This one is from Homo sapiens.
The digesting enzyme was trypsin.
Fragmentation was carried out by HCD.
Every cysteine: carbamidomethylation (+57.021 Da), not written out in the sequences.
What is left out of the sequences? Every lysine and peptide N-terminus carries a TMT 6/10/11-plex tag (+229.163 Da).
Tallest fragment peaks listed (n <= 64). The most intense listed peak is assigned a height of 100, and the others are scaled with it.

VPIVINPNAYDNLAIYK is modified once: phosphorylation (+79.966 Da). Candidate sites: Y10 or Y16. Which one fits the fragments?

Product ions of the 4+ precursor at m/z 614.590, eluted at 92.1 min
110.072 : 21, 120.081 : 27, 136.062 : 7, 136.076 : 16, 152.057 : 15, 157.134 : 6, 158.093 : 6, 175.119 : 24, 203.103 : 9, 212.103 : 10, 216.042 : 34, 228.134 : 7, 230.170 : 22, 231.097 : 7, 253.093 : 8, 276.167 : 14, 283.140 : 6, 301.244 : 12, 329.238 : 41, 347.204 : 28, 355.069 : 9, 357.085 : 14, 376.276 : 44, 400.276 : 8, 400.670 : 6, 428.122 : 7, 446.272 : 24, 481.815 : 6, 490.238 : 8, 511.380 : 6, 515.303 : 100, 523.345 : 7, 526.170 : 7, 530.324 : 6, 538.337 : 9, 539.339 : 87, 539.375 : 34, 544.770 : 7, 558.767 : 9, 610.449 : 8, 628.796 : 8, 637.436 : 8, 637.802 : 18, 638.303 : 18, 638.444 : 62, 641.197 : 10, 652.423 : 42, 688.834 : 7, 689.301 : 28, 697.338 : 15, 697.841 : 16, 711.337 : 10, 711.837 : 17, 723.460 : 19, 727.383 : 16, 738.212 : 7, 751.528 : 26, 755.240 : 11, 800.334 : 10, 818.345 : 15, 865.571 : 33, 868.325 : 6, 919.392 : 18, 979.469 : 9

Localized to Y10: VPIVINPNAY(ph)DNLAIYK. Checked against y2 at 539.339, y3 at 652.423 and y4 at 723.460: Y10 fits, no fit for Y16.

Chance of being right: 99%
Peak labels: y2 539.339 | b4 638.444 | y1 376.276 | y3 652.423 | b1 329.238 | immonium Y(ph) 216.042 | b3 539.375 | b6 865.571 | b5 751.528 | cleaved tag 230.170 | y4 723.460 | immonium Y 136.076 | a1 301.244 | internal PNAY(ph)DN 755.240 | internal PNAY(ph)D 641.197 | a4 610.449 | internal PNAY(ph) 526.170 | a3 511.380 | internal PNA 283.140